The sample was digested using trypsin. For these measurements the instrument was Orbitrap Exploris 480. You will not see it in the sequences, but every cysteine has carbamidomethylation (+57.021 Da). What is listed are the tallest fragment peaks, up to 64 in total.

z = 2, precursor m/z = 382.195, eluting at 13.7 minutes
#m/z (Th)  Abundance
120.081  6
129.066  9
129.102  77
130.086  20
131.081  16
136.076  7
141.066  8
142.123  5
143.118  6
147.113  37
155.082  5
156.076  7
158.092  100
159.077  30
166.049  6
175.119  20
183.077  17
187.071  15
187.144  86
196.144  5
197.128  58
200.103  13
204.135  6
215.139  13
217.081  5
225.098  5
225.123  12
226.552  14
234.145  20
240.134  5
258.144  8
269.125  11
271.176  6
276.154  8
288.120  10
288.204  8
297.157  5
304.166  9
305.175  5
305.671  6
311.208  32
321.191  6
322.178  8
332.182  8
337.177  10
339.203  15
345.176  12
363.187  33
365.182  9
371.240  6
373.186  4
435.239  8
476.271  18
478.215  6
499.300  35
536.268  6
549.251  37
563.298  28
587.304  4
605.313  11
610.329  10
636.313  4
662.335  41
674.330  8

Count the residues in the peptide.
7 residues.

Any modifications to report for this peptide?
No modification to report.

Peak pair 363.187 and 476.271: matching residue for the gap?
Gap 113.084: leucine or isoleucine (L/I), residue mass 113.084.

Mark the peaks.
147.113 y1, 276.154 y2, 363.187 y3, 476.271 y4, 605.313 y5, 662.335 y6, 159.077 b2, 288.120 b3, 129.102 y1-H2O, 130.086 y1-NH3, 258.144 y2-H2O, 345.176 y3-H2O, 587.304 y5-H2O, 141.066 b2-H2O, 131.081 a2, 373.186 precursor-H2O++

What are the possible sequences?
{"TGEISEK": "99%"}